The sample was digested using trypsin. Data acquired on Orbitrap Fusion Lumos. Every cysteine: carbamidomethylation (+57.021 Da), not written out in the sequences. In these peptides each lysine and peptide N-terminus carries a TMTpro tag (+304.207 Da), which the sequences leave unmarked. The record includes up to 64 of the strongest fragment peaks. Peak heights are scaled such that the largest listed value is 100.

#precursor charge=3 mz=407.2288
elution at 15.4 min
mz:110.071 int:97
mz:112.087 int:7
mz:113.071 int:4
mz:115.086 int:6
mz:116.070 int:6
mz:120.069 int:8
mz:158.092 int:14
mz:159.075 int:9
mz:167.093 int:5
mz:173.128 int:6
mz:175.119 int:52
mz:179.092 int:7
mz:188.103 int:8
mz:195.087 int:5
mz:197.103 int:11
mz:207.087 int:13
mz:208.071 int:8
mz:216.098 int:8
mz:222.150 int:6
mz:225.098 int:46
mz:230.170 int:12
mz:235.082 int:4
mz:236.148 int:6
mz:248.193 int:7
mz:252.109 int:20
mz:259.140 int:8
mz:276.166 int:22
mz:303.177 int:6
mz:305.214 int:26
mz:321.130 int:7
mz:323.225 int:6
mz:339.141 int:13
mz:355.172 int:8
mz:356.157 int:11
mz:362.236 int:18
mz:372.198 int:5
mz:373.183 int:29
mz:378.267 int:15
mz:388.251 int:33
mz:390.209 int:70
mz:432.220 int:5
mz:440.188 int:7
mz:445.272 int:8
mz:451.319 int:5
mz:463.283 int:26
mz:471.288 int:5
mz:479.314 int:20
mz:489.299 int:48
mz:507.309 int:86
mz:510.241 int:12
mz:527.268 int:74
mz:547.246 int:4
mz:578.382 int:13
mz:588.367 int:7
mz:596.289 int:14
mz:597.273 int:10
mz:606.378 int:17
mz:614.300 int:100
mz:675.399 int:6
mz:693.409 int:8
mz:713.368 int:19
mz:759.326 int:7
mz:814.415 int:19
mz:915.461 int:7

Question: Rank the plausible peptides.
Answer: TTVSHNTR, very strong

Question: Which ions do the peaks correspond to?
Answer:
| m/z | ion |
|---|---|
| 110.071 | H immonium |
| 112.087 | R-NH3 immonium |
| 158.092 | y(1)-NH3 |
| 175.119 | y(1) |
| 188.103 | NT-CO internal |
| 197.103 | SH-CO internal |
| 207.087 | SH-H2O internal |
| 216.098 | NT internal |
| 225.098 | SH internal |
| 252.109 | HN internal |
| 259.140 | y(2)-NH3 |
| 276.166 | y(2) |
| 305.214 | tag ion |
| 321.130 | SHN-H2O internal |
| 339.141 | SHN internal |
| 372.198 | y(3)-H2O |
| 373.183 | y(3)-NH3 |
| 378.267 | a(1) |
| 390.209 | y(3) |
| 440.188 | SHNT internal |
| 479.314 | a(2) |
| 489.299 | b(2)-H2O |
| 507.309 | b(2) |
| 510.241 | y(4)-NH3 |
| 527.268 | y(4) |
| 578.382 | a(3) |
| 588.367 | b(3)-H2O |
| 596.289 | y(5)-H2O |
| 597.273 | y(5)-NH3 |
| 606.378 | b(3) |
| 614.300 | y(5) |
| 675.399 | b(4)-H2O |
| 693.409 | b(4) |
| 713.368 | y(6) |
| 814.415 | y(7) |

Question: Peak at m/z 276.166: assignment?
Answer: The m/z 276.166 peak is y(2), meaning the last 2 residues (TR), charge 1+.

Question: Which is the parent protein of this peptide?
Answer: NADH-cytochrome b5 reductase 1 (Cyb5r1, Q9DB73), residues 55 to 62.

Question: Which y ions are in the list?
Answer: y1, y2, y3, y4, y5, y6 and y7.

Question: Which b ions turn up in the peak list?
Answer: b2, b3 and b4.